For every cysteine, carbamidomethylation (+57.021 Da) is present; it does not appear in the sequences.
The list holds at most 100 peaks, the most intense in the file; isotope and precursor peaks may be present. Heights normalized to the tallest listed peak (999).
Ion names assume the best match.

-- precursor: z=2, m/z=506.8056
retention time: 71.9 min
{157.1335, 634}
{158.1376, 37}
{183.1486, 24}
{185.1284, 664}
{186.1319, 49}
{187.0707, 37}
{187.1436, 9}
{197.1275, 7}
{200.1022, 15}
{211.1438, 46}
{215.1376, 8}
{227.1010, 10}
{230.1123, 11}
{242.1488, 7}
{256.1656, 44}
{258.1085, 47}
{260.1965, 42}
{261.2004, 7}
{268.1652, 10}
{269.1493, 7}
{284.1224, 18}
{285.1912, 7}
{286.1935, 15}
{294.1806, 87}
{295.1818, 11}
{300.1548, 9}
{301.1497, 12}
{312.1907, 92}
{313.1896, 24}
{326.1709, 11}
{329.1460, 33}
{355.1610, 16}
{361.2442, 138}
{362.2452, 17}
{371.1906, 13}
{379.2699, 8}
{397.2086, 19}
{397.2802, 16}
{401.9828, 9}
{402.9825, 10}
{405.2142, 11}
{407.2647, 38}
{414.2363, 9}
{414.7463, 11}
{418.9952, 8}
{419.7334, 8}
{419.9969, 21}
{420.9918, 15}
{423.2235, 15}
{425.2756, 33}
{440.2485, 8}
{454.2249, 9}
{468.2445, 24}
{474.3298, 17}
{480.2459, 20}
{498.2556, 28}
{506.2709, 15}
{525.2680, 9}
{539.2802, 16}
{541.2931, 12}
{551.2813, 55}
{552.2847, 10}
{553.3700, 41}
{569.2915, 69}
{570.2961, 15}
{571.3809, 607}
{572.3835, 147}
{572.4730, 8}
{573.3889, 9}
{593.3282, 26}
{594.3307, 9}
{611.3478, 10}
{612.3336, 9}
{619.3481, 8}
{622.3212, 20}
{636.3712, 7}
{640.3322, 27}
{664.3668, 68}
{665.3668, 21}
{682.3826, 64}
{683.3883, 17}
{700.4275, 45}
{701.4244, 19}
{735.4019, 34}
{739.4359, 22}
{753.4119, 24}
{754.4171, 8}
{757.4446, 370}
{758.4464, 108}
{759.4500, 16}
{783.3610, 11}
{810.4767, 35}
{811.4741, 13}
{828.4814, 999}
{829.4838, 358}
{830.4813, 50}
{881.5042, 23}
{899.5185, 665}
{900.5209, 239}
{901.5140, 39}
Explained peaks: y8 = 828.48; y9 = 899.52; b2 = 185.13; a2 = 157.13; y5 = 571.38; y7 = 757.44; y8+i = 829.48; y9+i = 900.52; y5+i = 572.38; y3 = 361.24; y7+i = 758.45; int. PLT = 312.19; int. PLT-H2O = 294.18; y8+2i = 830.48; b2+i = 186.13; int. AGE = 258.11; int. PL = 211.14; y6 = 700.43; b3 = 256.17; y2 = 260.20; y5-H2O = 553.37; int. GE = 187.07; a2+i = 158.14; y8-H2O = 810.48; b8-H2O = 735.40; int. PLTI = 425.28; int. AAGE = 329.15; b4 = 313.19; int. PL-CO = 183.15; b8 = 753.41; y9-H2O = 881.50; y7-H2O = 739.44; int. GEPL = 397.21; y6+i = 701.42; int. GEP = 284.12; y3+i = 362.25; y4 = 474.33; y7+2i = 759.45; int. AGEP = 355.16; b6 = 539.28; y5^2 = 286.19; int. AAG = 200.10; y8-H2O+i = 811.47; y8^2 = 414.75; int. PLT-H2O+i = 295.18; int. EP = 227.10; int. LT-CO = 187.14; y5+2i = 573.39; b8+i = 754.42; int. LT = 215.14; int. LT-H2O = 197.13; a4 = 285.19; y2+i = 261.20
Ranking: {"IAAGEPLTIK": "confident"}
PTMs: none; Theoretical neutral mass: 1011.5964 Da; Bonds covered: 8 of 9; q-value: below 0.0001; Residues the ladder does not order: I9-K10

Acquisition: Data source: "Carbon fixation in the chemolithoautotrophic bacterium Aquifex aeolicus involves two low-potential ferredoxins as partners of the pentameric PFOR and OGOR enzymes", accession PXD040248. The analysed material came from Aquifex aeolicus. Experimental condition: strain: VF5; material: cells; medium: SME mineral medium with thiosulfate under H2/CO2; time: late exponential phase; extract: total protein extract (5% SDS), S-Trap digestion. The peptides result from digestion with trypsin. The instrument was Q Exactive, and the fragmentation method was HCD.